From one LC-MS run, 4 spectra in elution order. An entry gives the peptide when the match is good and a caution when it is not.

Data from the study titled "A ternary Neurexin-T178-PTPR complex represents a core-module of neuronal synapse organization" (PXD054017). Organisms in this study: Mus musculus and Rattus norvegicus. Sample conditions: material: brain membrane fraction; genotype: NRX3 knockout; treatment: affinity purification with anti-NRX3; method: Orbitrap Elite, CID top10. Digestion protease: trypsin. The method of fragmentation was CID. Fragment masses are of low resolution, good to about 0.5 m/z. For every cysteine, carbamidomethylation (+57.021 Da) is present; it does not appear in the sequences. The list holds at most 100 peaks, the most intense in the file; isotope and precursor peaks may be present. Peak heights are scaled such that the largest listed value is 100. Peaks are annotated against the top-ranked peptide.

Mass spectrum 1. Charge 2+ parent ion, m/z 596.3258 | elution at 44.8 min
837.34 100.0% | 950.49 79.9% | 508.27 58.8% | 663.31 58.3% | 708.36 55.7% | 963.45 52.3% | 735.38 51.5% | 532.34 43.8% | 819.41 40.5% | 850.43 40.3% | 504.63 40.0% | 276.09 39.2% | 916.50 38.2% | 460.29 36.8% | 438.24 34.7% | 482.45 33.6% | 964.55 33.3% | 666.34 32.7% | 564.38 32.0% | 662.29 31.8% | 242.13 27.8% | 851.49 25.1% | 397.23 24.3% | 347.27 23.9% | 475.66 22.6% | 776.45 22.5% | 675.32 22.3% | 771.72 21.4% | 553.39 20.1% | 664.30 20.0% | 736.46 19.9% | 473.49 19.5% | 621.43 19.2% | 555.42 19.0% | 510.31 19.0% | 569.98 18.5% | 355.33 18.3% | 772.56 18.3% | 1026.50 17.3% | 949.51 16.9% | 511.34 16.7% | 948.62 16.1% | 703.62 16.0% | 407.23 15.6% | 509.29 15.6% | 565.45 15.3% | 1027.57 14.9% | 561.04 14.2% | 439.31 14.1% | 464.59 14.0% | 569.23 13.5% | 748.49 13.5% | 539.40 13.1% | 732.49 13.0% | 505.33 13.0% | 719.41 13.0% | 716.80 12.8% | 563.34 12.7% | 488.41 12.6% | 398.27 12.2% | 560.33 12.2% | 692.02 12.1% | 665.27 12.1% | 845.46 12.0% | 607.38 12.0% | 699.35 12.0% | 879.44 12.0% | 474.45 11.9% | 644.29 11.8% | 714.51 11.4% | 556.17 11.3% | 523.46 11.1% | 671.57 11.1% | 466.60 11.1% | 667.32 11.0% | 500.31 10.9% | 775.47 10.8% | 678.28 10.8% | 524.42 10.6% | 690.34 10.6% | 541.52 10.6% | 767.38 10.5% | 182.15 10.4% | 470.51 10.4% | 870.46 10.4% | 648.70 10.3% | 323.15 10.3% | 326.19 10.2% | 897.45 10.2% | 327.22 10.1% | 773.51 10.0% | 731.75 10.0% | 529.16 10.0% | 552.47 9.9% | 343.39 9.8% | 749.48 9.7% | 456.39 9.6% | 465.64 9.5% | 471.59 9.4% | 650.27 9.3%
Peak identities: 837.34 -> y7; 950.49 -> y8; 532.34 -> y9^2; 276.09 -> y2; 916.50 -> b9; 460.29 -> y4; 438.24 -> b5-H2O; 242.13 -> b3; 347.27 -> y3; 355.33 -> b4; 439.31 -> b5-H2O 13C; 845.46 -> b8; 607.38 -> y5
Leading candidate: GAILTT(fo)M(ox)LATR - 75%; alternatively GAILT(fo)TM(ox)LATR - 15%
Too few site-determining ions to place the modification firmly.

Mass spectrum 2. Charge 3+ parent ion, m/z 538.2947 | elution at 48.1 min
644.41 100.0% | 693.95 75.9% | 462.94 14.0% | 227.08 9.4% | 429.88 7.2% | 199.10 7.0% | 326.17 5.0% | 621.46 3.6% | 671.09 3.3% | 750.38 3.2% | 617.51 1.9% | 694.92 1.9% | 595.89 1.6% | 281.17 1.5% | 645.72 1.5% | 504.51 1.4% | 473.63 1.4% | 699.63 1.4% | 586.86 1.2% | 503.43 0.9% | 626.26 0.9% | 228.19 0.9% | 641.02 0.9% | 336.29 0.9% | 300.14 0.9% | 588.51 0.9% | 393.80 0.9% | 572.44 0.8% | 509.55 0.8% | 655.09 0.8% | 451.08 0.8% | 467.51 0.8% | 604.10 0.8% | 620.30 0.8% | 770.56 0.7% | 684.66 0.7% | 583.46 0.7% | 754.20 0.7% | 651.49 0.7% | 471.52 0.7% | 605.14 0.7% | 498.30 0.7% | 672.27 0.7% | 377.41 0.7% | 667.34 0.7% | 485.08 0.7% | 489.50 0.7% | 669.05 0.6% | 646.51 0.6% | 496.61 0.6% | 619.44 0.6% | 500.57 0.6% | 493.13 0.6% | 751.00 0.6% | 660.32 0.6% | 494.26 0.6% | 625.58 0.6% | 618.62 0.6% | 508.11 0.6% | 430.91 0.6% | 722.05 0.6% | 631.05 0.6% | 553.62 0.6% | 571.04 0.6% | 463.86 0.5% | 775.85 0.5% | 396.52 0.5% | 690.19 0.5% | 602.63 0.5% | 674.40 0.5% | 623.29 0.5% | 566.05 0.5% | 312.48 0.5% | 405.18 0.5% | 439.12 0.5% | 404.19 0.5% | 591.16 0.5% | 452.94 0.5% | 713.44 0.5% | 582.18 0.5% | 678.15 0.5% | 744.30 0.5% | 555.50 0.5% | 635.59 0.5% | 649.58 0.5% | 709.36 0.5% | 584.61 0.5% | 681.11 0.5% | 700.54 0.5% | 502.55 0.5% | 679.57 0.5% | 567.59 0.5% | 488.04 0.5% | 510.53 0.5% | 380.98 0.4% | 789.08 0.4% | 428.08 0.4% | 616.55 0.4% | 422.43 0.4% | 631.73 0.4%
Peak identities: 644.41 -> y11^2; 693.95 -> y12^2; 462.94 -> y12^3; 227.08 -> b2; 199.10 -> a2; 326.17 -> b3; 621.46 -> b6-H2O; 750.38 -> y13^2
Leading candidate: LIVPSEFKPT(fo)SPNR - 15%; alternatively LIVPS(fo)EFKPTSPNR - 10%; alternatively LIVPSEFKPTS(fo)PNR - 10%
Too few site-determining ions to place the modification firmly.

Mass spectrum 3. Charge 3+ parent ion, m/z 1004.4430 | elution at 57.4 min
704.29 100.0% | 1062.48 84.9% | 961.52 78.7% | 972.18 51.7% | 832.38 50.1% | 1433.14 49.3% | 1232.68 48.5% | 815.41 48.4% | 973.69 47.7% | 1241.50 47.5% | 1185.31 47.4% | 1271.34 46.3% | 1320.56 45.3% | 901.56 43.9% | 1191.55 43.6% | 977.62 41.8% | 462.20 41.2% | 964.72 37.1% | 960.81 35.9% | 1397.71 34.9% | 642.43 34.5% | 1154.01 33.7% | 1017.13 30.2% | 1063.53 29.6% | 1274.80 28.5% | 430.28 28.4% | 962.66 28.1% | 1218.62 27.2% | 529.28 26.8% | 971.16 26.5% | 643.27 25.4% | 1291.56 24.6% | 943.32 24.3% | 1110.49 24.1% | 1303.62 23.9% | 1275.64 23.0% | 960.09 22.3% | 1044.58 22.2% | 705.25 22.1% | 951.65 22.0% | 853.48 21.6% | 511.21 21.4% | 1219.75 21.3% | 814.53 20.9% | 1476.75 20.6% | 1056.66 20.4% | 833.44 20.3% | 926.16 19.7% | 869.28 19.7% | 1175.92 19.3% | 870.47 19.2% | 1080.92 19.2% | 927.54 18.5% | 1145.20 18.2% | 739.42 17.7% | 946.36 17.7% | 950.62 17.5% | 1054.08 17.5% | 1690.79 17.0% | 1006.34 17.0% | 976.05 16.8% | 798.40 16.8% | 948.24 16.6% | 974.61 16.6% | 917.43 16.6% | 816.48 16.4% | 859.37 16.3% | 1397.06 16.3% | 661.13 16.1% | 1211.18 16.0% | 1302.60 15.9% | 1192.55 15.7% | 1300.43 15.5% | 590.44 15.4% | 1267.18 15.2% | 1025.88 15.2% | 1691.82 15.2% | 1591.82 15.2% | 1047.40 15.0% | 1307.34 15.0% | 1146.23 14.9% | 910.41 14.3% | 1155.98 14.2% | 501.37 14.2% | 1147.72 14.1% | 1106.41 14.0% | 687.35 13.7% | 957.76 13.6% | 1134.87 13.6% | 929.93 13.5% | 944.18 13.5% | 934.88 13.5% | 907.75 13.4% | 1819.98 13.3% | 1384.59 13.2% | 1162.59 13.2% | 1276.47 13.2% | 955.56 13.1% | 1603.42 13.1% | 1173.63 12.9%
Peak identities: 704.29 -> y6; 1062.48 -> y9; 961.52 -> y8; 832.38 -> y7; 815.41 -> y7-NH3; 1241.50 -> y21^2; 1185.31 -> y20^2; 1320.56 -> y11; 901.56 -> b16-H2O^2; 1191.55 -> y10; 462.20 -> y4; 642.43 -> b6; 1154.01 -> b20^2; 1063.53 -> y9 13C; 430.28 -> b4; 962.66 -> y8 13C; 1218.62 -> b11; 529.28 -> b5; 1291.56 -> y22^2; 705.25 -> y6 13C; 853.48 -> b8-NH3; 1219.75 -> b11 13C; 1476.75 -> b13; 833.44 -> y7 13C; 927.54 -> b9; 1145.20 -> b20-H2O^2; 1690.79 -> b15; 816.48 -> y7-NH3 13C; 1397.06 -> b24^2; 1211.18 -> b21^2; 1302.60 -> y11-H2O; 1192.55 -> y10 13C; 1691.82 -> b15 13C; 1591.82 -> b14; 910.41 -> b16^2 or b9-NH3; 687.35 -> y6-NH3; 1384.59 -> y23^2
Leading candidate: TAAWVLNNGQYEEDVEETEQNQDEAK isolated at M+1 - 90%
Share of listed intensity explained: 47%; Bond coverage: 17 of 25; Order not fixed by the main ion series: T1-A3, N7-G9, Q10-Y11, D23-E24, A25-K26

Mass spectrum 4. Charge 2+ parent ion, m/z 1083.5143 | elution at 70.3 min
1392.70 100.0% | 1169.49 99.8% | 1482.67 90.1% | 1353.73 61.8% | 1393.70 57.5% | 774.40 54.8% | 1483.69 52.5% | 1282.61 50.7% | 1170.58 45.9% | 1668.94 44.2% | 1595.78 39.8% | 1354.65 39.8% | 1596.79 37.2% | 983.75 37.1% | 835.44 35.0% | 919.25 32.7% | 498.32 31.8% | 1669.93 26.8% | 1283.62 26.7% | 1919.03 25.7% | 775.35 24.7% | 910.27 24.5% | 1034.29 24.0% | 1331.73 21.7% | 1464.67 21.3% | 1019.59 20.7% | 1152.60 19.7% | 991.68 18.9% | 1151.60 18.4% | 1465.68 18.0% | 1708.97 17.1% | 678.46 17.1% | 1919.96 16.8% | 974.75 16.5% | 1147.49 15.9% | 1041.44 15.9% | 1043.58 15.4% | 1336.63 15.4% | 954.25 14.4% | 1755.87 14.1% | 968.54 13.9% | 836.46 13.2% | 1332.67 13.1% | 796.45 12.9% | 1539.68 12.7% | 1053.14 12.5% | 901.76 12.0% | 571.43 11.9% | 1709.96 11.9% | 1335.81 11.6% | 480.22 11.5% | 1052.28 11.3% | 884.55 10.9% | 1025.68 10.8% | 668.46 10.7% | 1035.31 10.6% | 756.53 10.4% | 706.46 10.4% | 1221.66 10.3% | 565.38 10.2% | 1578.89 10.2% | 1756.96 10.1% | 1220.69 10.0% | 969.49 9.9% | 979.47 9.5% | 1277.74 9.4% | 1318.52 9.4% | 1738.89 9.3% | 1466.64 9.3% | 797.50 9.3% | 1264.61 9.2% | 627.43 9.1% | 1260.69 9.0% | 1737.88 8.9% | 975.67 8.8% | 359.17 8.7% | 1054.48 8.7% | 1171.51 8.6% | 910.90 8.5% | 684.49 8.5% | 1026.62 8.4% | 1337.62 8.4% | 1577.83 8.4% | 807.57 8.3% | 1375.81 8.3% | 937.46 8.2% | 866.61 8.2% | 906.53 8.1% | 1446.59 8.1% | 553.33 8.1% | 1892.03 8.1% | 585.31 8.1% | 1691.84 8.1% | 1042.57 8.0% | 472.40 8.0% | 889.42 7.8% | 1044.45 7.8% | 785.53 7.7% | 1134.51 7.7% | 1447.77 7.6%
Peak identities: no assignments
Leading candidate: no confident match